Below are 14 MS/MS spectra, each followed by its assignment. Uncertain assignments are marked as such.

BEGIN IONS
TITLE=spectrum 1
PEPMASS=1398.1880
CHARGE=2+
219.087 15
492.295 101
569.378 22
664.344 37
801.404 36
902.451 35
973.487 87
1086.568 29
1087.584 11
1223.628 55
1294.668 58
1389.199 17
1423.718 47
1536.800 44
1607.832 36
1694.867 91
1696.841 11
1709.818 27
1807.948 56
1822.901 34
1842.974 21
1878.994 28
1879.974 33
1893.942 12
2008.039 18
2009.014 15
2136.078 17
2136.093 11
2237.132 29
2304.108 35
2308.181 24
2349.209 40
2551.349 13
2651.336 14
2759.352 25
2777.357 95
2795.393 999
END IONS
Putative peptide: GSGSAQATQEALSALEAHIATHGDGFLR
How sure: 99%
Also possible: n/a
Assigned peaks:
* 2795.393 = parent
* 492.295 = y4
* 1694.867 = y16
* 973.487 = y9
* 1294.668 = y12
* 1807.948 = y17
* 1223.628 = y11
* 1423.718 = y13
* 1536.800 = y14
* 664.344 = y6
* 1607.832 = y15
* 801.404 = y7
* 2304.108 = b24
* 902.451 = y8
* 1822.901 = b19
* 2237.132 = y21
* 1086.568 = y10
* 1878.994 = y18
* 1709.818 = b18
* 2308.181 = y22
* 2008.039 = y19
* 1389.199 = parent-H2O^2+
* 2136.078 = y20
* 2651.336 = y26
* 1893.942 = b20

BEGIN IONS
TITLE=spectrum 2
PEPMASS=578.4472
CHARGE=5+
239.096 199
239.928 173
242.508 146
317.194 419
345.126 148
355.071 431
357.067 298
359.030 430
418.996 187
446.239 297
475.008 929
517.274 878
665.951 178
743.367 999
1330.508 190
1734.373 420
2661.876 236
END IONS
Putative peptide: SGGSGQDHQHHDHQHQDEQPEAEAAR
How sure: 60%
Also possible: n/a
Assigned peaks:
* 743.367 = y7
* 517.274 = y5
* 317.194 = y3
* 446.239 = y4

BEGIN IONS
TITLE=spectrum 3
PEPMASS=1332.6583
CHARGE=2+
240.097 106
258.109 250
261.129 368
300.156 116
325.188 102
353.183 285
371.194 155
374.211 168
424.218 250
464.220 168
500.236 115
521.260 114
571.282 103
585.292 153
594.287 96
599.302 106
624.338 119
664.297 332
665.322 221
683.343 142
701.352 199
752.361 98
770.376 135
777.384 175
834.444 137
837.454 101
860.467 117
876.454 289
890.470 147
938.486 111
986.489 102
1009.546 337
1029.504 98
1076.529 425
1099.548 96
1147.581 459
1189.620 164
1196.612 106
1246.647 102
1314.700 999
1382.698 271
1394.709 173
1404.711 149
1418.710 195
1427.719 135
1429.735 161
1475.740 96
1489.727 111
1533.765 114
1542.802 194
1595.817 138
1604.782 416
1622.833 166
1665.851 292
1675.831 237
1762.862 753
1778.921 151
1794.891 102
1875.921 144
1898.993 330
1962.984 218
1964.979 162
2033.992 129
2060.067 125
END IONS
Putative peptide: EQIASTASISAADTQIGELIAEAMDK with an M+1 precursor
How sure: 90%
Also possible: n/a
Assigned peaks:
* 1762.862 = y17
* 1076.529 = y10
* 1604.782 = y15
* 664.297 = y6
* 353.183 = b3-H2O
* 258.109 = b2
* 424.218 = b4-H2O
* 1675.831 = y16
* 1962.984 = y19
* 701.352 = b7
* 1418.710 = y13
* 777.384 = y7
* 464.220 = y4
* 1189.620 = y11
* 371.194 = b3
* 890.470 = y8
* 1875.921 = y18
* 683.343 = b7-H2O
* 770.376 = b8-H2O
* 2033.992 = y20
* 300.156 = int. IGE
* 1533.765 = y14
* 938.486 = y18^2+
* 240.097 = b2-H2O

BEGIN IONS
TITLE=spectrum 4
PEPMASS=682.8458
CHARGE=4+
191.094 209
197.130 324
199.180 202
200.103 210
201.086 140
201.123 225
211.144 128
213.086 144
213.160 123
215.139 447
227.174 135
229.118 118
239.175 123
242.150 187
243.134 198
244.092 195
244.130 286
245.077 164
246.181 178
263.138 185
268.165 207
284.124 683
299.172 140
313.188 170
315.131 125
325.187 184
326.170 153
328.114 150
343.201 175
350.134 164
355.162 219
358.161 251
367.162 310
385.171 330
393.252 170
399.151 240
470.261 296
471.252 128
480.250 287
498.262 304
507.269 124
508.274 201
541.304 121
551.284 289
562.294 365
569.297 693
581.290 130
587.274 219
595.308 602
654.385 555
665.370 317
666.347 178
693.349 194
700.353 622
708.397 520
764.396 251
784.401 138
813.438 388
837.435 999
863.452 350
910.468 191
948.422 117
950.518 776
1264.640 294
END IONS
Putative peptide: LTQDELLAQFEEM[+15.9949]TLIELSDFVK
How sure: 99%
Also possible: n/a
Assigned peaks:
* 837.435 = y7
* 950.518 = y8
* 700.353 = b6
* 595.308 = y5
* 708.397 = y6
* 215.139 = b2
* 813.438 = b7
* 197.130 = y3^2+
* 358.161 = int. DEL
* 587.274 = b5
* 508.274 = y4
* 325.187 = b3-H2O
* 246.181 = y2
* 343.201 = b3
* 313.188 = int. LAQ
* 393.252 = y3
* 350.134 = int. SDF
* 326.170 = b3-NH3

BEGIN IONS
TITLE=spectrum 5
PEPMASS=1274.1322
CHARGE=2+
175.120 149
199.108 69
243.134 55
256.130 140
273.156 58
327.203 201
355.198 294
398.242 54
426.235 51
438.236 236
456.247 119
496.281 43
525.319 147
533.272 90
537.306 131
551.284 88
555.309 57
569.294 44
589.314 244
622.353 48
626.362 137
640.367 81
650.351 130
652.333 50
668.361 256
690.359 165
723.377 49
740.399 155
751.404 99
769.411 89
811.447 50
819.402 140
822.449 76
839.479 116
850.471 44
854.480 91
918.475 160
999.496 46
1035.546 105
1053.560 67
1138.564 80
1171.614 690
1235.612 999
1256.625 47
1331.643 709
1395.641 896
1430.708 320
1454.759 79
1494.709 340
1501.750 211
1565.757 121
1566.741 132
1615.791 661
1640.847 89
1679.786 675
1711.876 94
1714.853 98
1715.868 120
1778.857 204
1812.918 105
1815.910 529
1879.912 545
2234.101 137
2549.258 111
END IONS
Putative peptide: ELAPTGVTVNAVC[+57.0215]PGYVETPM[+15.9949]AVR
How sure: 99%
Also possible: n/a
Assigned peaks:
* 1235.612 = y11
* 1395.641 = y12
* 1331.643 = y12-CH4SO
* 1171.614 = y11-CH4SO
* 1679.786 = y15
* 1615.791 = y15-CH4SO
* 1879.912 = y17
* 1815.910 = y17-CH4SO
* 1494.709 = y13
* 1430.708 = y13-CH4SO
* 355.198 = int. PTGV
* 668.361 = b7
* 589.314 = y5
* 1501.750 = y14-CH4SO
* 1778.857 = y16
* 690.359 = y6
* 918.475 = y8
* 175.120 = y1
* 525.319 = y5-CH4SO
* 256.130 = int. PTG
* 819.402 = y7
* 626.362 = y6-CH4SO
* 2234.101 = y21
* 650.351 = b7-H2O
* 1565.757 = y14
* 1715.868 = y16-CH4SO iso1
* 456.247 = int. PTGVT
* 1035.546 = b11-H2O
* 751.404 = b8-H2O
* 1714.853 = y16-CH4SO
* 854.480 = y8-CH4SO
* 769.411 = b8
* 551.284 = b6-H2O
* 640.367 = a7
* 1138.564 = y10
* 199.108 = int. PT
* 1053.560 = b11
* 243.134 = b2
* 850.471 = b9-H2O
* 569.294 = b6

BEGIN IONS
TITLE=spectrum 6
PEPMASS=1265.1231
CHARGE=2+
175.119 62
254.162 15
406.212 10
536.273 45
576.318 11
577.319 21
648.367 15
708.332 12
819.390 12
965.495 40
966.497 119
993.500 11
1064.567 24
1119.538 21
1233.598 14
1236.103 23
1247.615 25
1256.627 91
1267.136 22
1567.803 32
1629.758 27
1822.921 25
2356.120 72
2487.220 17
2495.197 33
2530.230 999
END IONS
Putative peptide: RPAEVLSFPSGHEETLAPASYDR
How sure: 90%
Also possible: n/a
Assigned peaks:
* 2356.120 = y22-NH3
* 175.119 = y1
* 1629.758 = y15
* 254.162 = b2
* 708.332 = y6
* 993.500 = y9

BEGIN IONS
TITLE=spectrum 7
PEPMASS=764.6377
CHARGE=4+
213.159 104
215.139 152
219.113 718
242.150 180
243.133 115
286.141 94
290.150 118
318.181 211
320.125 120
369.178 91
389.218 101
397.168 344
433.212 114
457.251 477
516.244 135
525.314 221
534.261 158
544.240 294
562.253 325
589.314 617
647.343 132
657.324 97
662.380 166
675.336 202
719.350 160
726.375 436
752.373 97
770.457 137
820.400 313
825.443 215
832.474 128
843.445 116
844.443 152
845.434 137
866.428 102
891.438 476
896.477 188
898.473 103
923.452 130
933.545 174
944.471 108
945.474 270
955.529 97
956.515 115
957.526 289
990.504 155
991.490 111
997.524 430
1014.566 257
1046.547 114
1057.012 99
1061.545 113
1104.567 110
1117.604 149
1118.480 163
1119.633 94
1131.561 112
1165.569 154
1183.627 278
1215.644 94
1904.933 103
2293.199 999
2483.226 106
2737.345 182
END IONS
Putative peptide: FAVAALAEGLHAEESGYGVSVTAVHPGLM[+15.9949]R
How sure: 90%
Also possible: n/a
Assigned peaks:
* 219.113 = b2
* 589.314 = y5
* 726.375 = y6
* 997.524 = y9
* 1183.627 = y11
* 525.314 = y5-CH4SO
* 825.443 = y7
* 318.181 = b3
* 896.477 = y8
* 242.150 = int. AVA
* 2483.226 = y24
* 1904.933 = y18
* 389.218 = b4
* 1057.012 = y20^2+
* 1119.633 = y11-CH4SO

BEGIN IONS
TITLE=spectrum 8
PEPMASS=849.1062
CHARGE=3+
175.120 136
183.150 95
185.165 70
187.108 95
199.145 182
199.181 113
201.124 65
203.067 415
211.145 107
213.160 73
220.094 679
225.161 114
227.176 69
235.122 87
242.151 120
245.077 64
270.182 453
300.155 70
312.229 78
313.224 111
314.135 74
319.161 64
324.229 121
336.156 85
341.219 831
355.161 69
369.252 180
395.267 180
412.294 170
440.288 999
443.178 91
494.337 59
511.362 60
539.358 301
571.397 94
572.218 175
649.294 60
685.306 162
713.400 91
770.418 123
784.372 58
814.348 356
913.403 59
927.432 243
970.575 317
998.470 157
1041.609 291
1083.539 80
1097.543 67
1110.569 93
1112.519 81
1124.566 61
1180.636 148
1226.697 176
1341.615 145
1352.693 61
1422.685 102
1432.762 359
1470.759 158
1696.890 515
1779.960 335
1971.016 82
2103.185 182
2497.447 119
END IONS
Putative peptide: VAVAVVPTDEELEIANQTYALVSN
How sure: 90%
Also possible: n/a
Assigned peaks:
* 440.288 = b5
* 341.219 = b4
* 220.094 = y2
* 270.182 = b3
* 203.067 = y2-NH3
* 539.358 = b6
* 369.252 = int. VAVV
* 572.218 = int. PTDEE
* 412.294 = a5
* 685.306 = int. PTDEEL
* 242.151 = int. AVA
* 313.224 = a4
* 1110.569 = b11
* 443.178 = int. PTDE
* 336.156 = int. TYA
* 314.135 = int. PTD
* 319.161 = y3
* 1352.693 = b13
* 511.362 = a6

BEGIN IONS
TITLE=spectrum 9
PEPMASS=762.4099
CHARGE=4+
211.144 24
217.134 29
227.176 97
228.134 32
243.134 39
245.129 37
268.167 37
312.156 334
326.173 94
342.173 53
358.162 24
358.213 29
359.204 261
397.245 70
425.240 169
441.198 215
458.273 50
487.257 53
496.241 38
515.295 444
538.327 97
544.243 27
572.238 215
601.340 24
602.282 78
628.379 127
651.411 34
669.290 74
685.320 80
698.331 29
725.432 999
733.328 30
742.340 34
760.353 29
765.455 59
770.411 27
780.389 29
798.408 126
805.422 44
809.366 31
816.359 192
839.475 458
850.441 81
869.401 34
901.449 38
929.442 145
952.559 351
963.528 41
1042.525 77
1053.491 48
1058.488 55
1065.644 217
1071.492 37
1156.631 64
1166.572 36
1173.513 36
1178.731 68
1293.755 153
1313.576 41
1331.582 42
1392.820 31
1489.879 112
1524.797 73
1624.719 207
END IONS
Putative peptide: ILPVEDMPFLEDGTPVDIILNPLGVPSR
How sure: 99%
Also possible: n/a
Assigned peaks:
* 725.432 = y7
* 839.475 = y8
* 515.295 = y5
* 952.559 = y9
* 312.156 = int. PVD
* 359.204 = y3
* 1065.644 = y10
* 572.238 = int. PVEDM
* 441.198 = int. PVED
* 425.240 = int. PVDI
* 1293.755 = y12
* 628.379 = y6
* 798.408 = b7
* 1489.879 = y14
* 227.176 = b2
* 538.327 = int. PVDII
* 326.173 = int. PVE
* 602.282 = int. PFLED
* 1042.525 = b9
* 669.290 = int. PVEDMP
* 1178.731 = y11
* 487.257 = int. PFLE
* 458.273 = y4
* 243.134 = int. LE
* 268.167 = int. PLG
* 245.129 = int. PF
* 651.411 = int. PVDIIL
* 228.134 = int. LN
* 1392.820 = y13
* 217.134 = int. PF-CO
* 358.213 = int. PFL
* 770.411 = a7
* 211.144 = int. LP
* 358.162 = int. LED

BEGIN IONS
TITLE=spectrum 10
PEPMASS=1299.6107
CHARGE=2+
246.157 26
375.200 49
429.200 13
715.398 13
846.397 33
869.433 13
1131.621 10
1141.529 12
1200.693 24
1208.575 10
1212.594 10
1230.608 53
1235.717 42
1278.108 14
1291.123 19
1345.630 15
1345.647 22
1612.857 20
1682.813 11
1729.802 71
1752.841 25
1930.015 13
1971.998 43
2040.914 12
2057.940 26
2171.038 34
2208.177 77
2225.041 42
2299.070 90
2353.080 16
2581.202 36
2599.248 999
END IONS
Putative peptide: IADELPTEPTADDLRDQEVDEAR
How sure: 90%
Also possible: n/a
Assigned peaks:
* 2299.070 = y20
* 1729.802 = y15
* 1230.608 = y10
* 375.200 = y3
* 846.397 = y7
* 246.157 = y2
* 1752.841 = b16
* 2353.080 = b21
* 1345.630 = y11
* 869.433 = b8
* 429.200 = b4
* 1141.529 = y20-NH3^2+
* 1212.594 = y10-H2O

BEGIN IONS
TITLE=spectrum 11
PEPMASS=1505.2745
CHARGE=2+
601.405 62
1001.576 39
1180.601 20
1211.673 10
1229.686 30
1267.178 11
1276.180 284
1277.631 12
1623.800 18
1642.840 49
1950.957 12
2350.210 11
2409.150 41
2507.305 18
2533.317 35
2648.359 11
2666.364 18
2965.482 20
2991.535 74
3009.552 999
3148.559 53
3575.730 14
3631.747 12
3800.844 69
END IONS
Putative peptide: LTEDPNVSVAVIEGGPSDIDREDVLTLR
How sure: 60%
Also possible: n/a
Assigned peaks:
* 3009.552 = parent
* 1276.180 = y24^2+
* 601.405 = y5
* 1642.840 = y15
* 2409.150 = b23
* 1001.576 = y8
* 2533.317 = y24-H2O
* 1229.686 = y10
* 2666.364 = y25
* 1267.178 = y24-H2O^2+
* 2648.359 = y25-H2O
* 1211.673 = y10-H2O

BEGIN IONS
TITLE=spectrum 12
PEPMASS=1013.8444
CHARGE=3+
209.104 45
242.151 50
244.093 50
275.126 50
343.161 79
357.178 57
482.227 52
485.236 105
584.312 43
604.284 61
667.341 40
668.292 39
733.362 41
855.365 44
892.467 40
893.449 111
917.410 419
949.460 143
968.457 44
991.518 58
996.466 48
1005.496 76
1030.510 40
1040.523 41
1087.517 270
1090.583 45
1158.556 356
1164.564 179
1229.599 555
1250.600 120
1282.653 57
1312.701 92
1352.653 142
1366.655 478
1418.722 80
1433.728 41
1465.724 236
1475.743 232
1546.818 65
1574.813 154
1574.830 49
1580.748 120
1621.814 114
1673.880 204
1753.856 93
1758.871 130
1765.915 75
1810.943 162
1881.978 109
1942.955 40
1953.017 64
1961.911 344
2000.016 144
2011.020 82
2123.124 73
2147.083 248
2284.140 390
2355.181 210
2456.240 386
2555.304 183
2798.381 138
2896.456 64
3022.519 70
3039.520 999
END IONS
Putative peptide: AAVDQVTAHFGALHGVVHAAGLPSEQWDR
How sure: 99%
Also possible: n/a
Assigned peaks:
* 3039.520 = parent
* 1229.599 = y11
* 1366.655 = y12
* 917.410 = y7
* 2284.140 = y21
* 2456.240 = y23
* 1158.556 = y10
* 1087.517 = y9
* 2147.083 = y20
* 1465.724 = y13
* 1475.743 = b15
* 2355.181 = y22
* 1673.880 = b17
* 2555.304 = y24
* 1810.943 = b18
* 1574.813 = b16
* 2000.016 = y19
* 2798.381 = y26
* 1758.871 = y16
* 1621.814 = y15
* 893.449 = b9
* 1881.978 = b19
* 485.236 = b5
* 1418.722 = b14
* 343.161 = int. VDQ
* 2123.124 = b22
* 1546.818 = a16
* 1953.017 = b20
* 604.284 = y4
* 1282.653 = b26^2+
* 357.178 = b4
* 244.093 = int. DQ
* 242.151 = b3
* 209.104 = int. AH
* 1040.523 = b10
* 733.362 = y13^2+
* 667.341 = b7-H2O

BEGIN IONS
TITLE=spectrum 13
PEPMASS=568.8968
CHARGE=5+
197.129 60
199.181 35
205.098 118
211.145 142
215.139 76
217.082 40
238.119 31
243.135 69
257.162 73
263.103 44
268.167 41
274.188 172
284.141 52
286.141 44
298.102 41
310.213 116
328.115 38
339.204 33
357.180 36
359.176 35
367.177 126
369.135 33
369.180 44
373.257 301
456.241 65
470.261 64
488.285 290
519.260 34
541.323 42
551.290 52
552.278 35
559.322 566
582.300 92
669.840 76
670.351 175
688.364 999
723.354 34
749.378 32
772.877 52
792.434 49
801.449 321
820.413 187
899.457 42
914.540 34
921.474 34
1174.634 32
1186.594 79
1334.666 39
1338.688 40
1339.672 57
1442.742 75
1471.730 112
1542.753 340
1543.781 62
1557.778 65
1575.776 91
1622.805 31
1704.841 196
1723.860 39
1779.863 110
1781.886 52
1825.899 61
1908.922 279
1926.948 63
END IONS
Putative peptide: GFFDAGKPVAAIC[+57.0215]HAPWTLIEADVVR
How sure: 99%
Also possible: n/a
Assigned peaks:
* 688.364 = y6
* 559.322 = y5
* 1542.753 = b15
* 801.449 = y7
* 373.257 = y3
* 488.285 = y4
* 1908.922 = b18-H2O
* 820.413 = b8
* 670.351 = y6-H2O
* 274.188 = y2
* 205.098 = b2
* 1471.730 = b14
* 215.139 = int. TL
* 257.162 = y2-NH3
* 243.135 = int. IE
* 1926.948 = b18
* 1825.899 = b17
* 197.129 = int. PV
* 284.141 = int. PW
* 263.103 = int. FD
* 286.141 = int. ADV
* 268.167 = int. PVA
* 1334.666 = b13
* 723.354 = b7
* 914.540 = y8
* 339.204 = int. PVAA
* 369.135 = int. C[+57.0215]HA
* 1174.634 = b12
* 1622.805 = b16-NH3

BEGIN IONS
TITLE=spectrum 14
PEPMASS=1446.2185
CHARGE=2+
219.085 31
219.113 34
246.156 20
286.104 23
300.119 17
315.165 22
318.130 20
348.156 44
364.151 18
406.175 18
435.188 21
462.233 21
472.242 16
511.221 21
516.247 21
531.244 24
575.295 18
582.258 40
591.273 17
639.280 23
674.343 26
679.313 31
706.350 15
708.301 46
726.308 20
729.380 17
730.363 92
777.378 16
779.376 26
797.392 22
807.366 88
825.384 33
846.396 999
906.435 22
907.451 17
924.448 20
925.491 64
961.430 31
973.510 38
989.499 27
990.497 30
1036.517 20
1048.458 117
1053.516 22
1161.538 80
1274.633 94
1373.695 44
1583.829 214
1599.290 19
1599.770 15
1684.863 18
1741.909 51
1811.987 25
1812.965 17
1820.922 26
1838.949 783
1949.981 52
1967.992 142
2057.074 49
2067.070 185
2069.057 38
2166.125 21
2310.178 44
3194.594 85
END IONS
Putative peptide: FAEYAGSVVEPGTPIVLISDPGTESEAR
How sure: 99%
Also possible: n/a
Assigned peaks:
* 846.396 = y8
* 1838.949 = y18
* 1583.829 = y15
* 2067.070 = y20
* 1967.992 = y19
* 1048.458 = y10
* 1274.633 = y12
* 807.366 = b8-H2O
* 1161.538 = y11
* 1949.981 = y19-H2O
* 1741.909 = y17
* 708.301 = b7-H2O
* 348.156 = b3
* 1373.695 = y13
* 2310.178 = y23
* 582.258 = b5
* 219.113 = b2
* 825.384 = b8
* 961.430 = y9
* 1820.922 = y18-H2O
* 639.280 = b6
* 906.435 = b9-H2O
* 315.165 = int. AGSV
* 511.221 = b4
* 2166.125 = y21
* 462.233 = y4
* 435.188 = int. AEYA
* 726.308 = b7
* 924.448 = b9
* 246.156 = y2
* 318.130 = int. TES
* 1684.863 = y16
* 364.151 = int. AEY
* 591.273 = y5
* 300.119 = int. SDP

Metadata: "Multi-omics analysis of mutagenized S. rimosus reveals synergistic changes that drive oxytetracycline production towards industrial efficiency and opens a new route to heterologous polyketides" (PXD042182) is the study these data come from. Organism: Streptomyces rimosus subsp. rimosus. The peptides result from digestion with trypsin. Instrument | Q Exactive HF. Fragment peaks have been charge-reduced to 1+ wherever their charge could be determined.